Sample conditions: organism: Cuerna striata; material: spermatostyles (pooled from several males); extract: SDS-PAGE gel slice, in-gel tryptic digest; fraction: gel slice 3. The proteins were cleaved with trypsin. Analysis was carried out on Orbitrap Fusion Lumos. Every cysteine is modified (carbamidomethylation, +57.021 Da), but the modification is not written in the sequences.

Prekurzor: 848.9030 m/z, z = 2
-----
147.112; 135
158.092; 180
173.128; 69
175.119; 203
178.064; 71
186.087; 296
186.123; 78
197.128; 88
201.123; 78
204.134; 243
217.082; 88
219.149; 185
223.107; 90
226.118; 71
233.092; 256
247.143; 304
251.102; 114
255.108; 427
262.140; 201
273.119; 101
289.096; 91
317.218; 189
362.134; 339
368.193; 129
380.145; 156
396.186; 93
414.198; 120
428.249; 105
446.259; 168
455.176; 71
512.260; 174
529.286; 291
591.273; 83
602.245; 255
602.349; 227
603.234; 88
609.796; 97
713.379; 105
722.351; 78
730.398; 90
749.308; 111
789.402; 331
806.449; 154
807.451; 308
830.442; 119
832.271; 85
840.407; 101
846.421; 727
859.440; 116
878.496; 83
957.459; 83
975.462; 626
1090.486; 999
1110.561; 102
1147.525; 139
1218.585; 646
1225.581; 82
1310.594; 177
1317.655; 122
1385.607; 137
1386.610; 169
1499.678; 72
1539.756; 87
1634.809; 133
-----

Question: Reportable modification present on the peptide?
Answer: The answer is no.

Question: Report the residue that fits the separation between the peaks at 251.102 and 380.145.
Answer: The gap comes to 129.043. The residue that fits is glutamate (E), residue mass 129.043.

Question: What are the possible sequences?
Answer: YSEVKDEGPYPWAR
Assignment confidence: 99%

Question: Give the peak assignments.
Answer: 158.092: y1-NH3 | 175.119: y1 | 217.082: internal SE | 223.107: a2 | 233.092: b2-H2O | 251.102: b2 | 362.134: b3-H2O | 380.145: b3 | 512.260: y4-NH3 | 529.286: y4 | 609.796: y10^2 | 789.402: y6 | 846.421: y7 | 957.459: y8-H2O | 975.462: y8 | 1090.486: y9 | 1218.585: y10 | 1317.655: y11

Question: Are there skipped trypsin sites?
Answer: Yes, 1; the enzyme did not cut after K5.

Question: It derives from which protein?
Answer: Dipeptidyl peptidase 3 (g.39086, A0A1B6EWL7, Cuerna arida), residues 441 to 454 (other genes whose proteins hold it: 1).